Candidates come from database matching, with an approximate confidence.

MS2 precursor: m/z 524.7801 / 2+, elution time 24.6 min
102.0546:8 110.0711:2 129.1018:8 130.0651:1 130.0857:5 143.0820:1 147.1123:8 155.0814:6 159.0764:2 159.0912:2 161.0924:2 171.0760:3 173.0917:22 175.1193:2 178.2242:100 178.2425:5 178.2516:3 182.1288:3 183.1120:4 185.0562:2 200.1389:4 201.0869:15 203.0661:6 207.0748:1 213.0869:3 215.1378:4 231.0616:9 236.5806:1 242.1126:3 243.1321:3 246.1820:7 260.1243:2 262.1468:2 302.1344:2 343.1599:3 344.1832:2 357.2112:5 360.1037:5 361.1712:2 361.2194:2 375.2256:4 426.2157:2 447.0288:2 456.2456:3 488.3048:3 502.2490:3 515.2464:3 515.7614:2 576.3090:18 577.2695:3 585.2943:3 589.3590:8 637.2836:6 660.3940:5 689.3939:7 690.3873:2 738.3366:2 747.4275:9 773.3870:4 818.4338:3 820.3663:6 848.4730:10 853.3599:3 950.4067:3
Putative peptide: AETSATIEVK
Confidence: near certain
PTMs: none
Mass error: +0.8 ppm
Intensity explained: 33%
Cleavages seen: 8 of 9
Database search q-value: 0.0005
Measured neutral mass: 1047.546 Da
Identified fragments:
102.0546 8 Imm-E
110.0711 2 none
129.1018 8 y1-H2O
130.0651 1 none
130.0857 5 y1-NH3
143.0820 1 none
147.1123 8 y1
155.0814 6 none
159.0764 2 none
159.0912 2 none
161.0924 2 none
171.0760 3 none
173.0917 22 a2
175.1193 2 none
178.2242 100 none
178.2425 5 none
178.2516 3 none
182.1288 3 none
183.1120 4 none
185.0562 2 none
200.1389 4 none
201.0869 15 b2
203.0661 6 none
207.0748 1 none
213.0869 3 none
215.1378 4 none
231.0616 9 none
236.5806 1 none
242.1126 3 internal TSA-H2O
243.1321 3 none
246.1820 7 y2
260.1243 2 internal TSA
262.1468 2 none
302.1344 2 b3
343.1599 3 none
344.1832 2 internal TIE
357.2112 5 y3-H2O
360.1037 5 none
361.1712 2 internal TSAT
361.2194 2 none
375.2256 4 y3
426.2157 2 none
447.0288 2 none
456.2456 3 none
488.3048 3 y4
502.2490 3 none
515.2464 3 none
515.7614 2 none
576.3090 18 none
577.2695 3 none
585.2943 3 none
589.3590 8 y5
637.2836 6 none
660.3940 5 y6
689.3939 7 none
690.3873 2 none
738.3366 2 none
747.4275 9 y7
773.3870 4 none
818.4338 3 none
820.3663 6 none
848.4730 10 y8
853.3599 3 none
950.4067 3 none

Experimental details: The biological material was derived from Arabidopsis thaliana. Sample details: strain: Col-0; method: IP-MS, 140 min gradient, Orbitrap. The protease used was trypsin. How were the ions fragmented? By HCD.